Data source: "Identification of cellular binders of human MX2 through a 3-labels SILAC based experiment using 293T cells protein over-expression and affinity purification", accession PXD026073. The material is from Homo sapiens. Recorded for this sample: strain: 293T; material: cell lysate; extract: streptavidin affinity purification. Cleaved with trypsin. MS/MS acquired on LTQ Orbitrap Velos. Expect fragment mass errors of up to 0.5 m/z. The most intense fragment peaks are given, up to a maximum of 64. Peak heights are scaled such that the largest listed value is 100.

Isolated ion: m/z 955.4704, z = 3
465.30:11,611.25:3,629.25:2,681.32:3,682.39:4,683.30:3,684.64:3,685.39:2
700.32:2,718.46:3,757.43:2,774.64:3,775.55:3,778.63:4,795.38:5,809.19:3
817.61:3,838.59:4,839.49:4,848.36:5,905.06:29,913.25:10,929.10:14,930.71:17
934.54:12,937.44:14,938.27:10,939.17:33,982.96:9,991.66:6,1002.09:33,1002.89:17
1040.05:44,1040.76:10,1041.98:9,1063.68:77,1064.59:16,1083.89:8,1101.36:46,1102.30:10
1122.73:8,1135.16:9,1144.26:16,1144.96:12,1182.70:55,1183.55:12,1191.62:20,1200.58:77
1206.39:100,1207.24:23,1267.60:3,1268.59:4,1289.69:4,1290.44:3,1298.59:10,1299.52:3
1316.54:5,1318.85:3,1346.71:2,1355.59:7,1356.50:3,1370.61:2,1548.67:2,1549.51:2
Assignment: VHNESILDQVWNIFSEASNSEPVNK(+8) [90%]
PTMs: a heavy SILAC label on K25 | Elemental formula: C119[13C]6H190N32[15N]2O43 | Precursor error: +0.9 ppm | Bond coverage: 7 of 24 | From protein: Cell growth-regulating nucleolar protein (LYAR, Q9NX58) | Residues: 124-148 | Species: Homo sapiens | Order not fixed by the main ion series: V1-N12, S15-S18, S20-E21, P22-N24
Fragment annotation: y4 = 465.30, y6 = 681.32, y7 = 795.38, y12 = 1316.54, b12^2 = 718.46, b13 = 1548.67, b14^2 = 848.36, b21^2 = 1200.58, b24^2 = 1355.59, b14-H2O^2 = 839.49, b17-H2O^2 = 982.96, b21-H2O^2 = 1191.62, b23-H2O^2 = 1289.69, b24-H2O^2 = 1346.71, b23^2 or y12-H2O = 1298.59, b13+i = 1549.51